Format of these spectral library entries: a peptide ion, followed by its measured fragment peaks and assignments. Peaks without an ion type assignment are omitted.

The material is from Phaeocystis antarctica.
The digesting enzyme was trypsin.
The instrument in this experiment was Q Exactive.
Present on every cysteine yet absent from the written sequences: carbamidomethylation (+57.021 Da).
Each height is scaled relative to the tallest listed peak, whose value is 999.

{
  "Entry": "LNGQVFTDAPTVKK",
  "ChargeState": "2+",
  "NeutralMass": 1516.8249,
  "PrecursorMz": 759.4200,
  "mass_to_charge": [120.081, 129.102, 130.086, 147.113, 200.139, 211.109, 228.133, 275.208, 285.155, 396.185, 413.210, 572.375, 643.411, 859.482, 1006.558, 1105.614],
  "intensity": [318, 999, 331, 538, 111, 87, 338, 94, 272, 91, 123, 294, 379, 291, 619, 305],
  "annotation": ["imm. F", "y1-H2O", "y1-NH3", "y1", "a2", "b2-NH3", "b2", "y2", "b3", "b4-NH3", "b4", "y5", "y6", "y8", "y9", "y10"]
}
Estimated probability: 0.99

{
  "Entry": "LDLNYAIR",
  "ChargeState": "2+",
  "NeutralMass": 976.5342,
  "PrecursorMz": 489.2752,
  "mass_to_charge": [86.097, 87.056, 88.040, 136.075, 158.093, 175.119, 201.123, 229.118, 288.202, 359.240, 522.304, 636.347, 749.430, 864.449],
  "intensity": [999, 14, 27, 180, 34, 176, 109, 70, 22, 23, 55, 62, 58, 42],
  "annotation": ["imm. L/I", "imm. N", "imm. D", "imm. Y", "y1-NH3", "y1", "a2", "b2", "y2", "y3", "y4", "y5", "y6", "y7"]
}
Estimated probability: 0.99

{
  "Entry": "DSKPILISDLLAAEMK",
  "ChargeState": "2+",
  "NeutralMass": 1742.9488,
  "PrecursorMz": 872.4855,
  "mass_to_charge": [129.102, 130.086, 147.113, 278.154, 313.151, 331.165, 389.185, 478.233, 549.272, 775.442, 977.502, 1090.576, 1203.661, 1413.802],
  "intensity": [999, 115, 189, 89, 114, 67, 78, 71, 107, 79, 236, 158, 148, 371],
  "annotation": ["y1-H2O", "y1-NH3", "y1", "y2", "b3-H2O", "b3", "y3-H2O", "y4", "y5", "y7", "y9", "y10", "y11", "y13"]
}
Estimated probability: 0.99

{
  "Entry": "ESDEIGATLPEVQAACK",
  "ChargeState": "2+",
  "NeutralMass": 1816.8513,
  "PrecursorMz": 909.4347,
  "mass_to_charge": [129.102, 147.113, 199.071, 217.082, 307.143, 314.099, 326.171, 332.110, 443.139, 449.216, 454.230, 461.152, 556.226, 560.255, 577.281, 676.343, 902.443, 1015.534, 1116.576, 1187.620, 1244.633],
  "intensity": [133, 97, 79, 95, 125, 229, 112, 252, 125, 210, 218, 248, 79, 90, 82, 88, 999, 350, 355, 100, 645],
  "annotation": ["y1-H2O", "y1", "b2-H2O", "b2", "y2", "b3-H2O", "int PEV", "b3", "b4-H2O", "y4", "int PEVQ", "b4", "b5-H2O", "y5-NH3", "y5", "y6", "y8", "y9", "y10", "y11", "y12"]
}
Estimated probability: 0.99

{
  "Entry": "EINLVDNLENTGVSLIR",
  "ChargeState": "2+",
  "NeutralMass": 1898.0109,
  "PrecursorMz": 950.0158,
  "mass_to_charge": [175.119, 183.113, 200.139, 201.124, 215.139, 225.123, 228.135, 243.134, 288.203, 327.202, 339.166, 340.153, 357.177, 401.288, 452.252, 470.261, 488.320, 551.320, 644.409, 745.459, 781.373, 842.474, 859.500, 971.520, 988.543, 1101.624, 1215.668, 1312.684, 1313.671, 1330.697, 1412.744, 1429.767, 1542.851, 1656.904],
  "intensity": [300, 57, 249, 68, 366, 305, 288, 198, 118, 106, 852, 141, 773, 63, 190, 267, 316, 49, 228, 172, 53, 54, 330, 48, 538, 258, 380, 85, 169, 999, 93, 490, 105, 53],
  "annotation": ["y1", "int SL-H2O", "int IN-CO", "int SL", "a2", "b2-H2O", "int IN", "b2", "y2", "int NLV", "b3-H2O", "b3-NH3", "b3", "y3", "b4-H2O", "b4", "y4", "y10^2", "y6", "y7", "b7-NH3", "y8-NH3", "y8", "y9-NH3", "y9", "y10", "y11", "y12-H2O", "y12-NH3", "y12", "y13-NH3", "y13", "y14", "y15"]
}
Estimated probability: 0.99

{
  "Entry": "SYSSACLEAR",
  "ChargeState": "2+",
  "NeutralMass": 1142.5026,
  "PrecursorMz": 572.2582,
  "mass_to_charge": [84.045, 86.097, 102.055, 112.087, 133.043, 136.076, 147.076, 157.060, 158.092, 159.076, 175.071, 175.119, 223.107, 232.075, 246.156, 251.102, 320.123, 324.661, 338.135, 375.201, 488.283, 648.312, 719.352, 806.381, 893.414],
  "intensity": [45, 109, 20, 11, 22, 259, 30, 26, 18, 25, 11, 104, 999, 23, 124, 166, 32, 23, 29, 48, 55, 133, 100, 124, 328],
  "annotation": ["imm. E-H2O", "imm. L/I", "imm. E", "imm. R-NH3", "imm. C(cam)", "imm. Y", "int SS-CO", "int SS-H2O", "y1-NH3", "int SA", "int SS", "y1", "a2", "int AC", "y2", "b2", "b3-H2O", "y5^2", "b3", "y3", "y4", "y5", "y6", "y7", "y8"]
}
Estimated probability: 0.99